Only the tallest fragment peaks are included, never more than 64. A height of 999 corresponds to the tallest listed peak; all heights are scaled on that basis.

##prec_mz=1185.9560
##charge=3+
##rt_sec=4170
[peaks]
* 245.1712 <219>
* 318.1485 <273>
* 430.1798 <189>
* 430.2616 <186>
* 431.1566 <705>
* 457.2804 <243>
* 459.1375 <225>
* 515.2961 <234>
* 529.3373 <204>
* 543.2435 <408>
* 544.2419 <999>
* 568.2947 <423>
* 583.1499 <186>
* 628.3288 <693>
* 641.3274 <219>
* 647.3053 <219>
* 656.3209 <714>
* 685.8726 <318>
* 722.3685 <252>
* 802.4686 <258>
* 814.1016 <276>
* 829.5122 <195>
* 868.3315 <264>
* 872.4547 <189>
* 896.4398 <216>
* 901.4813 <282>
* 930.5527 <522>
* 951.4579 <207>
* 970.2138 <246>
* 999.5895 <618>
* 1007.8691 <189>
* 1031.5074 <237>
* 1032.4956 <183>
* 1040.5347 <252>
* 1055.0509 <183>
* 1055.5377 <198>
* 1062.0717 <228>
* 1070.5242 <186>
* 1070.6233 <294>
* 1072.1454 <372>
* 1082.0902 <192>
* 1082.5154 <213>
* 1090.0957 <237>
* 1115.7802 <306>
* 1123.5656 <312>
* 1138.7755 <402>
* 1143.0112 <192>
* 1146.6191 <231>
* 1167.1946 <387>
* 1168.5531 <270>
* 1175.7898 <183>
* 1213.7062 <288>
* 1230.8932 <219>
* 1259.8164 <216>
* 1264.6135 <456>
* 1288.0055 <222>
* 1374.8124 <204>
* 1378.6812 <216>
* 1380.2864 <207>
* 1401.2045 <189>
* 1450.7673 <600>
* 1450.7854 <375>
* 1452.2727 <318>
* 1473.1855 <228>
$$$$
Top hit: [Carbamidomethyl]-GGEELLPPESTPIPANLSQNLEAAAATQVAVSVPK
P(correct): 35%
Alternative assignments: something unlisted (prob. 65%)
Measured neutral mass: 3554.846 Da
Marked peaks: 430.2616 [y4]; 529.3373 [y5]; 543.2435 [b5]; 628.3288 [a6]; 656.3209 [b6]; 999.5895 [y10]; 1070.6233 [y11]; 1090.0957 [y22 2+]; 1146.6191 [y23 2+]; 1264.6135 [b12]; 1450.7673 [y29 2+]

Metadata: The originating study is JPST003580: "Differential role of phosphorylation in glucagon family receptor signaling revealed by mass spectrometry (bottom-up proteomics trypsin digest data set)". Species sampled: Homo sapiens. Conditions of this sample: strain: FreeStyle 293-F; material: cells; treatment: biotinylated GCGR antagonist; dose: 1 µM; time: 10 min. Enzymatic digestion was performed using trypsin.